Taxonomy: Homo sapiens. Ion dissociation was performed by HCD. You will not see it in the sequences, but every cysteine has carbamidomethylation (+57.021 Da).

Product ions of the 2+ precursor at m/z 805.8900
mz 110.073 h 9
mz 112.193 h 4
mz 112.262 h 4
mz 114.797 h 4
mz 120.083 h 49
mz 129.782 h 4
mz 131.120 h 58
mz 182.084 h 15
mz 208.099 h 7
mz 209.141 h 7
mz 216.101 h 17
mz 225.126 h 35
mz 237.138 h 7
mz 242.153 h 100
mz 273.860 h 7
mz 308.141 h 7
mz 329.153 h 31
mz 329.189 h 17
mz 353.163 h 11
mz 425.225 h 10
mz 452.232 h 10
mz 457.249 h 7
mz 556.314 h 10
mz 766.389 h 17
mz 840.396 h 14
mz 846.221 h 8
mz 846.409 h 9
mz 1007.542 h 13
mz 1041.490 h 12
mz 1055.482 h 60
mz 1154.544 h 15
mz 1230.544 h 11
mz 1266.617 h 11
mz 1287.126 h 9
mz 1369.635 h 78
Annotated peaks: [(110.073, "H immonium"), (120.083, "F immonium"), (182.084, "y1"), (209.141, "internal HV-CO"), (216.101, "internal QS"), (225.126, "b2-NH3"), (237.138, "internal HV"), (242.153, "b2"), (329.153, "y2"), (329.189, "b3"), (353.163, "internal SQH"), (452.232, "internal VSQH"), (457.249, "b4"), (556.314, "b5"), (1007.542, "b9"), (1055.482, "y9"), (1154.544, "y10"), (1369.635, "y12")]
Suggested sequence: IQSQVSQHVGSMFY
Chance of being right: 90%
Molecular formula: C71H107N19O22S; Monoisotopic mass: 1609.7559 Da; Share of listed intensity explained: 71%; Backbone bonds with an ion: 7 of 13; Residues the ladder does not order: I1-Q2, S6-V9, G10-M12